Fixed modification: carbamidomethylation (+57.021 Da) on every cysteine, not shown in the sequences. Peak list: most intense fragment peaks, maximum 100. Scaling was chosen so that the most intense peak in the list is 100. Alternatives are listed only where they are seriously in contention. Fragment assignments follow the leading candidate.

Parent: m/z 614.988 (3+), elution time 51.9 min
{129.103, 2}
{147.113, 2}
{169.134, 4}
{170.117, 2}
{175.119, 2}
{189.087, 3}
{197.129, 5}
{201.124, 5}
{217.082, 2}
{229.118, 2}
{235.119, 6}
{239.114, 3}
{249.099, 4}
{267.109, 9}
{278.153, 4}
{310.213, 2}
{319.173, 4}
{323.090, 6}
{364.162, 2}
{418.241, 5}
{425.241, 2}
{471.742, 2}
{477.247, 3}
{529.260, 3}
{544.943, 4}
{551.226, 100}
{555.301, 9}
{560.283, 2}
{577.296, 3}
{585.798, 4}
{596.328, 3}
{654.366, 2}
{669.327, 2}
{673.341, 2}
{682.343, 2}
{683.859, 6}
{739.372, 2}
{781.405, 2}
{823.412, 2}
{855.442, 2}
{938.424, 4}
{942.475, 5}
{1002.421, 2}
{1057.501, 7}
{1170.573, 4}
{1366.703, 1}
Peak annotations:
175.119	y1
319.173	y3
418.241	y4
555.301	y5
278.153	y5^2+
654.366	y6
855.442	y8
942.475	y9
471.742	y9^2+
1057.501	y10
529.260	y10^2+
1170.573	y11
585.798	y11^2+
1366.703	y13
683.859	y13^2+
544.943	y15^3+
577.296	y16^3+
477.247	b4
739.372	y14-H2O^2+
310.213	int(PVI)
364.162	int(PHE)
425.241	int(PVIN(+0.98))
560.283	int(PHEPV)
Hits:
- IPHEPVIN(+0.98)SSNVHVGSR	0.99
Mods: deamidation on N8
Matched intensity: 32%
Taxon: Homo sapiens
Neutral mass: 1841.942 Da
Residues whose order the peaks leave open: H3-E4, P5-V6, S10-N11, G15-S16

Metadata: Sample origin: Homo sapiens. Digest: trypsin. Peptide fragmentation: HCD.